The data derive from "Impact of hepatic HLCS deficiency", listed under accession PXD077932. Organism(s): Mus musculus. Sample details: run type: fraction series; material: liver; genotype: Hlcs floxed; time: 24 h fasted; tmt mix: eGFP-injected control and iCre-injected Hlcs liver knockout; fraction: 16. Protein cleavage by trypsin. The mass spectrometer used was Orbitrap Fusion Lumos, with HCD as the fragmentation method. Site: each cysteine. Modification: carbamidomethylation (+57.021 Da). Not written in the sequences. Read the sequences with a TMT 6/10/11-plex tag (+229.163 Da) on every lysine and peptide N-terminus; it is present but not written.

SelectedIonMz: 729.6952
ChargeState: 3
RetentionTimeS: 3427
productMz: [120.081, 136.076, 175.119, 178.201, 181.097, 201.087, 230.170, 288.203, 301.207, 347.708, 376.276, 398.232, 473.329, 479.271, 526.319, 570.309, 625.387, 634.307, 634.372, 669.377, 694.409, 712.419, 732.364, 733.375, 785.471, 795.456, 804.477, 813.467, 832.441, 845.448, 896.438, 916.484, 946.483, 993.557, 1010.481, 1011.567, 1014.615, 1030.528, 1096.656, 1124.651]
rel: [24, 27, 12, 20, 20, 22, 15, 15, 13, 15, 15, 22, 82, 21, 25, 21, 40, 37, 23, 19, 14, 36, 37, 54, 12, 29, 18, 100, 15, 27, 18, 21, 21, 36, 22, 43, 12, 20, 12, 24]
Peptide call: M(ox)QEVYNFNAINNSEIR
Est. probability: 0.99
Close rivals: none close
Precursor mass error: +0.4 ppm | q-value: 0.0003 | Organism: Mus musculus
Matched peaks: 120.081 -> immonium F, 136.076 -> immonium Y, 175.119 -> y1, 230.170 -> intact tag, 288.203 -> y2, 570.309 -> b3-64, 634.307 -> b3, 669.377 -> b4-64, 732.364 -> y6, 733.375 -> b4, 832.441 -> b5-64, 845.448 -> y7, 896.438 -> b5, 916.484 -> y8, 946.483 -> b6-64, 1010.481 -> b6, 1030.528 -> y9